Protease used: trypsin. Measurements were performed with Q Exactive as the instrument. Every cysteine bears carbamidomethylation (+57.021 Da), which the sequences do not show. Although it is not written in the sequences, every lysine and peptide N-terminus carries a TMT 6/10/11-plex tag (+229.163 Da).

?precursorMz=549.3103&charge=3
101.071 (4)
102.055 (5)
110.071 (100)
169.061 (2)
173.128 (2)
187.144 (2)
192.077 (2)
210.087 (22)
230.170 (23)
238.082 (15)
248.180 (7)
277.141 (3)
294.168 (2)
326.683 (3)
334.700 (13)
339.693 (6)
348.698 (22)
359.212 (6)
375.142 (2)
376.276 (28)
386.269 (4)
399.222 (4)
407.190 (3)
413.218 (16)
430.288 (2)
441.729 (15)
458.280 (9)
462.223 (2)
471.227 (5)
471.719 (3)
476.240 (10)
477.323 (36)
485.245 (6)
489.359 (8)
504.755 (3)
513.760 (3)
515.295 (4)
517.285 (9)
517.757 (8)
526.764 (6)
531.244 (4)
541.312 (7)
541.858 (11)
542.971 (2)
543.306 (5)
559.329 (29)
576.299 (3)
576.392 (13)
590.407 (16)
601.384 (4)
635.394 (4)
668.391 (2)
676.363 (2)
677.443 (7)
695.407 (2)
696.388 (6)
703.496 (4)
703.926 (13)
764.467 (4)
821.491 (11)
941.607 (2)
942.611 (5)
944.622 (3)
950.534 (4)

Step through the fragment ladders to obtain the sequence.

A precursor at m/z 549.3103 with charge 3+ means a neutral mass of 1644.909 Da.

y series (read from the C-terminus; start 19.018, water plus a proton):
y1 376.276: +357.258 = K(+229.16)
y2 477.323: +101.047 = T
y3 576.392: +99.069 = V
y4 677.443: +101.051 = T
y5 764.467: +87.024 = S
y6 821.491: +57.024 = G
y7 950.534: +129.043 = E
Delta (MH+ - last y): 695.38 = an open gap

Start at 1.007 (a proton) and follow the b series from the N-terminus:
b1 359.212: +358.205 = E with the terminal +229.16
b2 458.280: +99.068 = V
b3 559.329: +101.049 = T
b4 696.388: +137.059 = H

The match is the peptide EVTHEGSTVTK. Its calculated mass is 1644.909 Da.

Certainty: 0.99
What each peak is: 376.276 (y1) | 477.323 (y2) | 576.392 (y3) | 677.443 (y4) | 764.467 (y5) | 821.491 (y6) | 950.534 (y7) | 359.212 (b1) | 458.280 (b2) | 559.329 (b3) | 696.388 (b4) | 348.698 (b4²⁺) | 413.218 (b5²⁺) | 441.729 (b6²⁺) | 485.245 (b7²⁺) | 541.312 (b3-H2O) | 339.693 (b4-H2O²⁺) | 476.240 (b7-H2O²⁺) | 526.764 (b8-H2O²⁺) | 576.299 (b9-H2O²⁺) | 430.288 (a2) | 668.391 (a4) | 543.306 (prec-H2O³⁺) | 102.055 (Imm-E) | 110.071 (Imm-H) | 230.170 (tag ion)